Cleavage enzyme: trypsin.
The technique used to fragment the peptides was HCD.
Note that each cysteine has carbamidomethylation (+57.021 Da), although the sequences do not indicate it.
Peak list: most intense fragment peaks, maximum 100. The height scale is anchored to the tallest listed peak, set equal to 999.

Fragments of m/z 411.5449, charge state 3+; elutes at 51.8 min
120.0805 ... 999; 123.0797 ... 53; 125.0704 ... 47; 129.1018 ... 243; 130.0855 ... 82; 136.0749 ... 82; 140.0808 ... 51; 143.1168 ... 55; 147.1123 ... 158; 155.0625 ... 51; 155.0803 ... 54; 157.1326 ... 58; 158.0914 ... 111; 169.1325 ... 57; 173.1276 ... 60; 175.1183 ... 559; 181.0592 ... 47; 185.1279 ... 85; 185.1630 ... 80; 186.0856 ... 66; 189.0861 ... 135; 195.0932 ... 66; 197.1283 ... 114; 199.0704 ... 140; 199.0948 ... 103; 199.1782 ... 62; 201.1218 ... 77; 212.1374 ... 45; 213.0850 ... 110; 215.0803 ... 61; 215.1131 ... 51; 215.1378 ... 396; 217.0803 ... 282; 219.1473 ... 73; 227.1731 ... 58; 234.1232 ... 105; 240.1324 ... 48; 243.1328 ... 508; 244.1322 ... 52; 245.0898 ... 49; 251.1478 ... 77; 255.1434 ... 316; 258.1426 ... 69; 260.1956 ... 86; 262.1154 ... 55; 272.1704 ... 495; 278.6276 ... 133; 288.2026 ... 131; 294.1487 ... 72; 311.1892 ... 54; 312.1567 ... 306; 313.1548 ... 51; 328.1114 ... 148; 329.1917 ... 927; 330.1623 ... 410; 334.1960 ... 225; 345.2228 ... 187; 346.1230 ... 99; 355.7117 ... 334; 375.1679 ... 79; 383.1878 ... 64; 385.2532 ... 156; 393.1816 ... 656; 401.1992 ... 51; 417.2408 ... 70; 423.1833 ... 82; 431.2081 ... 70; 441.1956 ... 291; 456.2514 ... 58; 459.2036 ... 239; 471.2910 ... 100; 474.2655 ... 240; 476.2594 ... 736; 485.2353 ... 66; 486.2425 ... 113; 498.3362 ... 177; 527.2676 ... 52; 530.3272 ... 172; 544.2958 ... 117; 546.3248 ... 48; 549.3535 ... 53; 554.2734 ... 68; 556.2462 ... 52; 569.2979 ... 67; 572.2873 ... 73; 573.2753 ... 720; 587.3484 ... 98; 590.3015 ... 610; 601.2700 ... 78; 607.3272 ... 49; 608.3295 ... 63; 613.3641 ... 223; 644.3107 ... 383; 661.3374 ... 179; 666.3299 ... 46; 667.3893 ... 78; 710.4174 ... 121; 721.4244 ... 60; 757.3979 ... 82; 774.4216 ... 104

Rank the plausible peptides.
LESELANFGPR
Conf.: 0.99

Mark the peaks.
120.0805 -> F immonium, 155.0803 -> int. GP, 157.1326 -> int. LA-CO, 158.0914 -> y1-NH3+, 175.1183 -> y1+, 185.1279 -> int. LA, 186.0856 -> int. AN, 189.0861 -> int. ES-CO, 199.0704 -> int. ES-H2O, 215.1378 -> a2+, 217.0803 -> int. ES, 234.1232 -> int. NF-CO, 243.1328 -> b2+, 255.1434 -> y2-NH3+, 262.1154 -> int. NF, 272.1704 -> y2+, 312.1567 -> b3-H2O+, 328.1114 -> int. ESE-H2O, 329.1917 -> y3+, 330.1623 -> b3+, 346.1230 -> int. ESE, 401.1992 -> int. SELA, 431.2081 -> a4+, 441.1956 -> b4-H2O+, 459.2036 -> b4+, 476.2594 -> y4+, 544.2958 -> a5+, 554.2734 -> b5-H2O+, 572.2873 -> b5+, 573.2753 -> y5-NH3+, 590.3015 -> y5+, 644.3107 -> y6-NH3+, 661.3374 -> y6+, 757.3979 -> y7-NH3+, 774.4216 -> y7+

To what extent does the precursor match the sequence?
Expected m/z 411.5472; deviation -5.5 ppm.